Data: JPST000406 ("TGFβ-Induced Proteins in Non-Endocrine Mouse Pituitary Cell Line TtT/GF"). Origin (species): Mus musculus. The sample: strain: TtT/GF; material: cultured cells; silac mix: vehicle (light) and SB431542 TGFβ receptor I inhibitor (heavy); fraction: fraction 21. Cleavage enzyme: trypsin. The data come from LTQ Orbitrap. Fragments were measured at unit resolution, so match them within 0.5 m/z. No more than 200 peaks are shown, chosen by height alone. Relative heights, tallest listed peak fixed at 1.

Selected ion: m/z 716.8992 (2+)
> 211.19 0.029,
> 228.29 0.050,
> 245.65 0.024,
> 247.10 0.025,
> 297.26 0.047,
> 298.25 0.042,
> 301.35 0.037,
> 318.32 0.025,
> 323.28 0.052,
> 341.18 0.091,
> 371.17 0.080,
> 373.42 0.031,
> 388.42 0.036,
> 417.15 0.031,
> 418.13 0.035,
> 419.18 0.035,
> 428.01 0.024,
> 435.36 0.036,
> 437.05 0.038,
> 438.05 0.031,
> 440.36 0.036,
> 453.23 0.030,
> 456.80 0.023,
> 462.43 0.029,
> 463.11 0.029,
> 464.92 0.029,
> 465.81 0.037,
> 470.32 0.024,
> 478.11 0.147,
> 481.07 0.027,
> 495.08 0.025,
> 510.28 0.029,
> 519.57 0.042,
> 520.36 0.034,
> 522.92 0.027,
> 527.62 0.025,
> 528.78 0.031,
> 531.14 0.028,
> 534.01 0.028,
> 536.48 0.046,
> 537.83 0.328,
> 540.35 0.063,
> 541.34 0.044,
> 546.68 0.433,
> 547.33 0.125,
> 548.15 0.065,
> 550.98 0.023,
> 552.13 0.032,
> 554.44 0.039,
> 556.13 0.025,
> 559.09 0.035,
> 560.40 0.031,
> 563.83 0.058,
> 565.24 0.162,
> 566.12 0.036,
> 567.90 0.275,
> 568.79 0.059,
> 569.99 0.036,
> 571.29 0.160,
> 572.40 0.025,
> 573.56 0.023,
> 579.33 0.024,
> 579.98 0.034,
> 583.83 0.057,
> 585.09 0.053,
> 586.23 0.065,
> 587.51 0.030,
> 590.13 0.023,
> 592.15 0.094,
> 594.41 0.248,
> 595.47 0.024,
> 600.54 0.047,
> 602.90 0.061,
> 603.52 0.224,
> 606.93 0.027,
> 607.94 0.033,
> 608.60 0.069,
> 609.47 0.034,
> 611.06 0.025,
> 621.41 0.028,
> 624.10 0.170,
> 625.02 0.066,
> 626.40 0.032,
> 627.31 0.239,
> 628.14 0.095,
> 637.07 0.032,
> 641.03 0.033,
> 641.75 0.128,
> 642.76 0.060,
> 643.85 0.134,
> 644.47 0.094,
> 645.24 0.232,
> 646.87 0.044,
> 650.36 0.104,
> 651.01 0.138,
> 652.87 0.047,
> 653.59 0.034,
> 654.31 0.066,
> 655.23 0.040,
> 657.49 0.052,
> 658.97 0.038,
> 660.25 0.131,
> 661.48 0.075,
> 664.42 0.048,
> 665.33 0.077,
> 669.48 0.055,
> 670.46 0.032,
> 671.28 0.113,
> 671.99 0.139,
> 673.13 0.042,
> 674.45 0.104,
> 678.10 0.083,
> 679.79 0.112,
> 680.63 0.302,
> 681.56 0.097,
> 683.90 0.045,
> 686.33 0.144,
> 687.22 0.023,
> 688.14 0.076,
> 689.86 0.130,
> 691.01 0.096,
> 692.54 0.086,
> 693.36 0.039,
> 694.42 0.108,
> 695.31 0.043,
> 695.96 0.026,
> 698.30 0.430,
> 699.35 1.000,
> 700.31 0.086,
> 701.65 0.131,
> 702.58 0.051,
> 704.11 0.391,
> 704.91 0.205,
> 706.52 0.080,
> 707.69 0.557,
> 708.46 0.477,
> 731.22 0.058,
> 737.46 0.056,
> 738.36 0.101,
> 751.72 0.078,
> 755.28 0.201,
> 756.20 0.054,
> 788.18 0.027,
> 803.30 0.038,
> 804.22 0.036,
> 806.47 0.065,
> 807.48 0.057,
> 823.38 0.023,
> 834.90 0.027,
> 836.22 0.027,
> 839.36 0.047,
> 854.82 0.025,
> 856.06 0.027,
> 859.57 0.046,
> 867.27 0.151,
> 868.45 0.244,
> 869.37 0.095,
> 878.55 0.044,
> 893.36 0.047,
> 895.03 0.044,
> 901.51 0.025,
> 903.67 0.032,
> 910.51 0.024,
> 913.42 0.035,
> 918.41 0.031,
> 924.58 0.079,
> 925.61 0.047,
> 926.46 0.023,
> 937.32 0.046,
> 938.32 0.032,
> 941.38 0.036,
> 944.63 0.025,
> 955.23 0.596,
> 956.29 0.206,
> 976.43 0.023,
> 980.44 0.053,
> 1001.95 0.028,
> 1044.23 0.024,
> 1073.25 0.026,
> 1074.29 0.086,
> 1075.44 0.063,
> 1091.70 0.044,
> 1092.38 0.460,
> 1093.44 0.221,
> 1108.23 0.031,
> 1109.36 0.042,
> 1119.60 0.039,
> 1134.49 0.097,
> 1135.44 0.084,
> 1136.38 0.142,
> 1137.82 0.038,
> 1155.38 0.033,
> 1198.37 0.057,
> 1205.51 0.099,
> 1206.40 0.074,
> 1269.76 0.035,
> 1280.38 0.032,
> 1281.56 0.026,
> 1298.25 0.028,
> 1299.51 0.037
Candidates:
#1 NLLHSLQSSGVGSK[Label:13C(6)] (prob. 0.99)
Monoisotopic mass: 1431.7777 Da | Error: +4.3 ppm | Explained intensity: 31% | Bonds covered: 9 of 13 | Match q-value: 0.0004 | Protein's organism: Mus musculus | Neutral mass: 1431.784 Da | Residues the ladder does not order: N1-L2, G10-V11, G12-K14
Labelled peaks: 341.18 (b3), 453.23 (y5), 478.11 (b4), 537.83 (y11-H2O(2+)), 540.35 (y6), 546.68 (y11(2+)), 565.24 (b5), 566.12 (b5+i), 603.52 (y12(2+)), 627.31 (y7), 628.14 (y7+i), 650.36 (a6), 660.25 (b6-H2O), 678.10 (b6), 707.69 (p-H2O(2+)), 738.36 (y8-NH3), 755.28 (y8), 756.20 (y8+i), 868.45 (y9), 869.37 (y9+i), 893.36 (b8), 955.23 (y10), 956.29 (y10+i), 980.44 (b9), 1092.38 (y11), 1093.44 (y11+i), 1136.38 (b11), 1205.51 (y12), 1206.40 (y12+i)